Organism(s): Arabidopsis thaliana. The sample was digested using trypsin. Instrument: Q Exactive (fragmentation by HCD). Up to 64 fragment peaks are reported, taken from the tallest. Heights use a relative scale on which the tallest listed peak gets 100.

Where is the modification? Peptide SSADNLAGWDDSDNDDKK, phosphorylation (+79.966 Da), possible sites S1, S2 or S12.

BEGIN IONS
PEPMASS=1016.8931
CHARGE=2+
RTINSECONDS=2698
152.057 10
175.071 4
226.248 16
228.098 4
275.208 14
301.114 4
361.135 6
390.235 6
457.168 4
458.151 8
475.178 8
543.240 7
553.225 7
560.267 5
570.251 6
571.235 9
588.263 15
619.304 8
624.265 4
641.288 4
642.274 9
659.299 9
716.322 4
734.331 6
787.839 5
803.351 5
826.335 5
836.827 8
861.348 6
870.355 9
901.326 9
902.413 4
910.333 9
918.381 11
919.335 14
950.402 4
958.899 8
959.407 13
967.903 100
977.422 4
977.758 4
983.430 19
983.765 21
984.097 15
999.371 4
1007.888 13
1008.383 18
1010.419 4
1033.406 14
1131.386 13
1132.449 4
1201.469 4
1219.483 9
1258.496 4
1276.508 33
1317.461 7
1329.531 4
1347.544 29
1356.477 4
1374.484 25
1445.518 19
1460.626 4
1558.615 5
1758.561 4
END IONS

The residue carrying it is S12: SSADNLAGWDDS(ph)DNDDKK. S12 accounts for b6 at 588.263, y11 at 1374.484 and y12 at 1445.518, which S2 cannot do. Agreement with b6 at 588.263, y11 at 1374.484 and y12 at 1445.518 is found for S12 but not for S1.

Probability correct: 99%
Peak labels:
967.903,precursor-H3PO4++
1276.508,y11-H3PO4
1347.544,y12-H3PO4
1374.484,y11
1445.518,y12
1008.383,precursor-NH3++
588.263,b6
275.208,y2
1033.406,y9-H3PO4
1131.386,y9
1007.888,precursor-H2O++
918.381,y8-H3PO4
571.235,b6-NH3
1219.483,y10-H3PO4
659.299,b7
901.326,y7
642.274,b7-NH3
619.304,y5
836.827,y14++
475.178,b5
458.151,b5-NH3
1317.461,y10
361.135,b4
570.251,b6-H2O
390.235,y3
734.331,y6
803.351,y7-H3PO4
1558.615,y13
560.267,a6
787.839,y14-H3PO4++
1758.561,b16
228.098,b3-H2O
1460.626,y13-H3PO4
716.322,b8
641.288,b7-H2O
457.168,b5-H2O
1201.469,b12-H3PO4
1356.477,y11-H2O
301.114,internal ADN
1132.449,b11
175.071,b2